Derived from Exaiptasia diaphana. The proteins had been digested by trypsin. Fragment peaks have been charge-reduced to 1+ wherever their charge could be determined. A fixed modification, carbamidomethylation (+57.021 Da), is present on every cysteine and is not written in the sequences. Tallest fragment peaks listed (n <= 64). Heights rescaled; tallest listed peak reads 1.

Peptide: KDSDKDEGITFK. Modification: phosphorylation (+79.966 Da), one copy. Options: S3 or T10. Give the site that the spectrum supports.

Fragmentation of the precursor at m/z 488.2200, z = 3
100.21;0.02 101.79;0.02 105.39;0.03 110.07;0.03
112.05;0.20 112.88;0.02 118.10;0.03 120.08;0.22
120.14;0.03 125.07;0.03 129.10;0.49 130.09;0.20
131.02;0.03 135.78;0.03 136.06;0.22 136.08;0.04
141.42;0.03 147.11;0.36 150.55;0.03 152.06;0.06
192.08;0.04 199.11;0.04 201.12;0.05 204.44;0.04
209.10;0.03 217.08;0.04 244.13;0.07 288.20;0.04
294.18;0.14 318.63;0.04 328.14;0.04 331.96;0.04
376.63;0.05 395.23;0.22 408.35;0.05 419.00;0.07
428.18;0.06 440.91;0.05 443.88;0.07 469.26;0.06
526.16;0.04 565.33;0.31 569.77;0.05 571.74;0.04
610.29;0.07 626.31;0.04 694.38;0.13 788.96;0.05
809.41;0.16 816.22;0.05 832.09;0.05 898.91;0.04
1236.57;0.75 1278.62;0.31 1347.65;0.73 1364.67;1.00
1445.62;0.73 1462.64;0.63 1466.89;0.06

Ion evidence (y3+ at 395.23, y5+ at 565.33 and y7+ at 809.41) fits S3, not T10. Site = S3; peptide = KDS[+79.9663]DKDEGITFK.

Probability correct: 0.99
Fragment ions: y1+ at 147.11; y2+ at 294.18; y3+ at 395.23; y5+ at 565.33; y6+ at 694.38; y7+ at 809.41; y8++ at 469.26; b2+ at 244.13; b4+ at 526.16; y1-H2O+ at 129.10; y1-NH3+ at 130.09; y11-H3PO4+ at 1236.57; b4-H3PO4+ at 428.18; b6-NH3++ at 376.63; p+ at 1462.64; immonium F at 120.08